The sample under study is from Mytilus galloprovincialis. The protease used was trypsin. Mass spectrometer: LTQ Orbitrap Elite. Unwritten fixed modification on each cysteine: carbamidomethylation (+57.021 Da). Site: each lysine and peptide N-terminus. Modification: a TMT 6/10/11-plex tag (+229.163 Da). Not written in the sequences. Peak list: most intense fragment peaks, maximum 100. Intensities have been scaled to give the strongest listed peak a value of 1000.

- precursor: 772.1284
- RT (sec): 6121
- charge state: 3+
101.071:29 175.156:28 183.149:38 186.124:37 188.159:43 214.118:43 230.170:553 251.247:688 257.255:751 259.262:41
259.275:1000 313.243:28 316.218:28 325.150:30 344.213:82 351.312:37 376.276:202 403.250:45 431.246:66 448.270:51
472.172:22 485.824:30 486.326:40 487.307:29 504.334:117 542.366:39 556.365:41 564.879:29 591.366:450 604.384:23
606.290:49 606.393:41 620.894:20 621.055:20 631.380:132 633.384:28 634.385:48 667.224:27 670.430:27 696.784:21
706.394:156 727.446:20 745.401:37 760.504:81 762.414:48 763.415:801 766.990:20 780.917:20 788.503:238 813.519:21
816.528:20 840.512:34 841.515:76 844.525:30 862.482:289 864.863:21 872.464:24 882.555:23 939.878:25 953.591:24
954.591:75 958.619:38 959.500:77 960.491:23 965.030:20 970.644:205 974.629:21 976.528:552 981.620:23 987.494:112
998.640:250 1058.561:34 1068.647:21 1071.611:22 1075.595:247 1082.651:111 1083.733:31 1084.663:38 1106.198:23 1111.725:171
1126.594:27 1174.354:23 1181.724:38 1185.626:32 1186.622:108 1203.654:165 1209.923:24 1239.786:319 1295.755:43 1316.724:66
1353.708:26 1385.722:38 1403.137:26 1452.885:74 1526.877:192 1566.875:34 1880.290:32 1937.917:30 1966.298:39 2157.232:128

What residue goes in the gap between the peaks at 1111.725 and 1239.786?
They sit 128.061 apart, and that matches glutamine (Q) (residue mass 128.059).

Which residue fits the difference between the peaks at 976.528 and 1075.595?
Difference 99.067, in line with valine (V) (residue mass 99.068).

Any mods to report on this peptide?
No, none.

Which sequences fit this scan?
NSKPIIQVNVGDSQK
Assignment confidence: 0.99

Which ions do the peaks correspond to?
376.276 -> y1; 504.334 -> y2; 591.366 -> y3; 706.394 -> y4; 763.415 -> y5; 862.482 -> y6; 976.528 -> y7; 1075.595 -> y8; 1203.654 -> y9; 1526.877 -> y12; 344.213 -> b1; 431.246 -> b2; 788.503 -> b3; 998.640 -> b5; 1111.725 -> b6; 556.365 -> b6^2; 1239.786 -> b7; 1452.885 -> b9; 486.326 -> y2-18; 487.307 -> y2-17; 745.401 -> y5-18; 959.500 -> y7-17; 1058.561 -> y8-17; 1186.622 -> y9-17; 981.620 -> b5-17; 316.218 -> a1; 403.250 -> a2; 760.504 -> a3; 970.644 -> a5; 1083.733 -> a6; 186.124 -> int. VN-28; 214.118 -> int. VN; 101.071 -> Q immonium; 230.170 -> whole tag